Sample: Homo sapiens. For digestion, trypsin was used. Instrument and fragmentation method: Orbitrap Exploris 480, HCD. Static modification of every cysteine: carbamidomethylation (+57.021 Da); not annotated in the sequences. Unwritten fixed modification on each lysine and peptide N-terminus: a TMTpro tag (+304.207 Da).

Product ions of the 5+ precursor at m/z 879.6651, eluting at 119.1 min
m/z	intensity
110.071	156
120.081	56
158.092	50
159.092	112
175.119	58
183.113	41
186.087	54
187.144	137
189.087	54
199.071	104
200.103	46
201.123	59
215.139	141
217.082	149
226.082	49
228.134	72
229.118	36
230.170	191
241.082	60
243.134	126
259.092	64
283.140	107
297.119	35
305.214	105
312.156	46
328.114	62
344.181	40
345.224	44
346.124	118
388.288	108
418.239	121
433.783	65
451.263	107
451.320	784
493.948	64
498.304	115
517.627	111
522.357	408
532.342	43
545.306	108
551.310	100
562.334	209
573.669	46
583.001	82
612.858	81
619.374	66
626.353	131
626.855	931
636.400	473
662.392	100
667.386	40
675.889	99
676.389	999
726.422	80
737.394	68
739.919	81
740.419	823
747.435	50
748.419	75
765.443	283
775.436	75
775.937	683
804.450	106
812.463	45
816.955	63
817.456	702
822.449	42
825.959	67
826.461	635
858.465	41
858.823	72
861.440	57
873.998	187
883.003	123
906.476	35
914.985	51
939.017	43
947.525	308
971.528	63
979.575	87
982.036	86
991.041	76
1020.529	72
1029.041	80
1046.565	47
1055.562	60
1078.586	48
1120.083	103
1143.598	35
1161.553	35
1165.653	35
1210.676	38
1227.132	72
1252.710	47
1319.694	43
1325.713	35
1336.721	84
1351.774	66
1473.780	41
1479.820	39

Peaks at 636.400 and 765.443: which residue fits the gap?
The separation is 129.043, consistent with glutamate (E) at residue mass 129.043.

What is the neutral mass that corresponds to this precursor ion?
4393.289 Da [(m/z − 1.00728) × 5].

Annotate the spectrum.
y1 +K = 451.320; y2 +A = 522.357; y3 +N = 636.400; y4 +E = 765.443; y6 +TL = 979.575; y7 +W = 1165.653; y9 +GN = 1336.721; y10 +H = 1473.780; y10²⁺ = 737.394; y12²⁺ +GL = 822.449; y14²⁺ +NA = 914.985; y15²⁺ +L = 971.528; y16²⁺ +D = 1029.041; b2²⁺ +KE = 433.783; b3²⁺ +E = 498.304; b4²⁺ +Q = 562.334; b5 +E = 1252.710; b5²⁺ = 626.855; b6 +V = 1351.774; b6²⁺ = 676.389; b7 +Q = 1479.820; b7²⁺ = 740.419; b8²⁺ +A = 775.937; b9²⁺ +T = 826.461; b10²⁺ +L = 883.003; b11²⁺ +E = 947.525; b12²⁺ +S = 991.041; b13²⁺ +E = 1055.562; b14²⁺ +E = 1120.083; b16²⁺ +VD = 1227.132; y3-NH3 = 619.374; y4-H2O = 747.435; y4-NH3 = 748.419; y9-NH3 = 1319.694; y14-NH3²⁺ = 906.476; y16-NH3²⁺ = 1020.529; b6-H2O²⁺ = 667.386; b9-H2O²⁺ = 817.456; b10-H2O²⁺ = 873.998; b11-NH3²⁺ = 939.017; b12-H2O²⁺ = 982.036; b13-H2O²⁺ = 1046.565; internal NA-CO = 158.092; internal NA = 186.087; internal TL-CO = 187.144; internal ES-CO = 189.087; internal ES-H2O = 199.071; internal QA = 200.103; internal EV-CO = 201.123; internal TL = 215.139; internal ES = 217.082; internal VQ = 228.134; internal EV = 229.118; internal EE-H2O = 241.082; internal LE = 243.134; internal EE = 259.092; internal ESE-H2O = 328.114; internal TLE = 344.181; internal ESE = 346.124; immonium H = 110.071; immonium W = 159.092; cleaved tag = 305.214

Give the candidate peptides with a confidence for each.
1. KEEQEVQATLESEEVDLNAGLHGNWTLENAK | 0.99

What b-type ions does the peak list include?
b2, b3, b4, b5, b6, b7, b8, b9, b10, b11, b12, b13, b14 and b16.